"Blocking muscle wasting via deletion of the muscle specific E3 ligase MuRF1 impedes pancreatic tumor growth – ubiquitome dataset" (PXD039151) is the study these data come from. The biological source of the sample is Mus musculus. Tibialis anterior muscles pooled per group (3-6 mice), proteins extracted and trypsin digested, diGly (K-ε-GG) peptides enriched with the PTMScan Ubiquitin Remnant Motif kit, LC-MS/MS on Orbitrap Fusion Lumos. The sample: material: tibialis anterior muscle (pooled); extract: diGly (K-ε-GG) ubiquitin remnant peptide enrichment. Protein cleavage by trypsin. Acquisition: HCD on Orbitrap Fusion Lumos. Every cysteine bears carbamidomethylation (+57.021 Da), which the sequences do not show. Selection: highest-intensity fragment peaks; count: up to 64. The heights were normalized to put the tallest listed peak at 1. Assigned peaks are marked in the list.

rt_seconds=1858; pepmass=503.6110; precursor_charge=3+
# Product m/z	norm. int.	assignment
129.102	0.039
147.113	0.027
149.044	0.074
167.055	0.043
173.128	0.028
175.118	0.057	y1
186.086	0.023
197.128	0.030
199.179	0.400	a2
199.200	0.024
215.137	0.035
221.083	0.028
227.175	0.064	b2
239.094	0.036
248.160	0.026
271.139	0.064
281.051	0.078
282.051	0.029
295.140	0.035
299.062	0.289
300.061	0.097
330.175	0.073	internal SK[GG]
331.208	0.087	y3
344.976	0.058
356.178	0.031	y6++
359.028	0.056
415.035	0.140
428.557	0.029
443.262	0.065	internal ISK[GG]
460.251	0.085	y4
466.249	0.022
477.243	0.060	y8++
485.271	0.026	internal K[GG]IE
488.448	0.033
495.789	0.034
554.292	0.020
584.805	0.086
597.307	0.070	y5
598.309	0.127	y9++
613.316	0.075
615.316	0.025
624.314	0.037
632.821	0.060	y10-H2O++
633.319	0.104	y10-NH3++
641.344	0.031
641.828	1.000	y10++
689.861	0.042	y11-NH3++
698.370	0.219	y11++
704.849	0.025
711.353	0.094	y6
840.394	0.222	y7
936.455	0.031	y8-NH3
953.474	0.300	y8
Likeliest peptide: IISK[GG]IENHEGVR
P(correct): 0.99
Formula: C64H109N21O21 | Mass error: +0.3 ppm | Explained intensity: 66% | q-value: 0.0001 | From protein: Pyruvate kinase PKM (Pkm, P52480)